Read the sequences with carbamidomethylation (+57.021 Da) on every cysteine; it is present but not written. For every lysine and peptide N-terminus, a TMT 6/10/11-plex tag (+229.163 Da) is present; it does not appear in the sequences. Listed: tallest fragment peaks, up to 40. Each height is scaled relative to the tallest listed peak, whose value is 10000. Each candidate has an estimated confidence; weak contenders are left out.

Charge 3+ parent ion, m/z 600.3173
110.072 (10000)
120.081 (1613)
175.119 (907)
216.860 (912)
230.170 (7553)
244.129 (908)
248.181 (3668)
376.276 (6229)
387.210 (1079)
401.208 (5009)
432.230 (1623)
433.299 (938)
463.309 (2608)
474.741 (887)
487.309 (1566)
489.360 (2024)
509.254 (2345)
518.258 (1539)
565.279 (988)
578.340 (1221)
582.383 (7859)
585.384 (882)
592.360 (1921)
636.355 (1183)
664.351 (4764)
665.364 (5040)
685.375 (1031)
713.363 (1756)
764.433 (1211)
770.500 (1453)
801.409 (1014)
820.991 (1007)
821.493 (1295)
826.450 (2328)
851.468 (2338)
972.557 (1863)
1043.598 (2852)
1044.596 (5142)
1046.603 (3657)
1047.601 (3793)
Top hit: YDGVHFSVSDSK
How sure: firm, 99%
Chemical formula: C75[13C]8H125N17[15N]2O25
Calculated monoisotopic mass: 1797.9303 Da
Error: -0.1 ppm
Share of listed intensity explained: 52%
Backbone bonds with an ion: 9 of 11
Protein: [histone H3]-lysine(4) N-methyltransferase (Setd1a, A0A0G2K6T6)
Protein's organism: Rattus norvegicus
Observed mass: 1797.930 Da
Residues the ladder does not order: Y1-G3
Peak assignments:
110.072 → H immonium
120.081 → F immonium
230.170 → whole tag
376.276 → y(1)+
401.208 → b(5)++
463.309 → y(2)+
474.741 → b(6)++
509.254 → b(7)-H2O++
518.258 → b(7)++
565.279 → b(3)+
578.340 → y(3)+
636.355 → a(4)+
664.351 → b(4)+
665.364 → y(4)+
764.433 → y(5)+
801.409 → b(5)+
851.468 → y(6)+

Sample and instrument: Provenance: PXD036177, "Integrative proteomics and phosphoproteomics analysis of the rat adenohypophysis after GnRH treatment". Derived from Rattus norvegicus. Sample details: material: adenohypophysis; multiplexed conditions: negative control and GnRH (gonadorelin) treated. Digested with trypsin. Fragmentation was carried out by HCD, with Q Exactive HF as the instrument.